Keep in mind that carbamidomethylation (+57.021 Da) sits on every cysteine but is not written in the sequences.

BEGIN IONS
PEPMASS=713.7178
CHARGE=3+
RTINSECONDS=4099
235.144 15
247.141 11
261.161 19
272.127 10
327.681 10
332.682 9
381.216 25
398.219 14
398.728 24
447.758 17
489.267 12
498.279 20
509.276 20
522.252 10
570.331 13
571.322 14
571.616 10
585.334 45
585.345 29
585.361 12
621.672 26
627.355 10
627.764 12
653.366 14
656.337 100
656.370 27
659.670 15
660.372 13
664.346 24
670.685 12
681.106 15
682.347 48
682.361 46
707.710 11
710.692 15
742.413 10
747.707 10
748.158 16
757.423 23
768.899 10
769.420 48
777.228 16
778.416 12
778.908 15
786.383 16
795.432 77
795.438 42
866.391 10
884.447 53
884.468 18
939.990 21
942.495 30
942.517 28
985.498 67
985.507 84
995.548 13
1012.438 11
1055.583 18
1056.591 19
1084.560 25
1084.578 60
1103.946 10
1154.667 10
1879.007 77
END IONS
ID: IFPAGVATGQLVTDIFQYAK, 99%
Error: -4.5 ppm
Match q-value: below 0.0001
Measured neutral mass: 2138.132 Da
Residues the ladder does not order: I1-F2, P3-V6, G9-Q10, Y18-K20
Peak assignments: b2 261.161 | y3 381.216 | y4 509.276 | b6 585.334 | y5 656.337 | b7 656.370 | prec-H2O+++ 707.710 | b8 757.423 | y14-H2O++ 768.899 | y6 769.420 | y7 884.447 | y18++ 939.990 | b10 942.495 | y8 985.498 | b11 1055.583 | b11 13C 1056.591 | y9 1084.560 | b12 1154.667 | y18 1879.007

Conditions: This sample is of Chryseobacterium nematophagum origin. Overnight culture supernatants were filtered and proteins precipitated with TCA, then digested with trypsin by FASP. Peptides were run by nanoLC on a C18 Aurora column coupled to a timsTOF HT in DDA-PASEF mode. Sample conditions: material: culture supernatant (secreted proteins); time: overnight culture; extract: TCA precipitation. Protease for the digest: trypsin. The data come from timsTOF HT.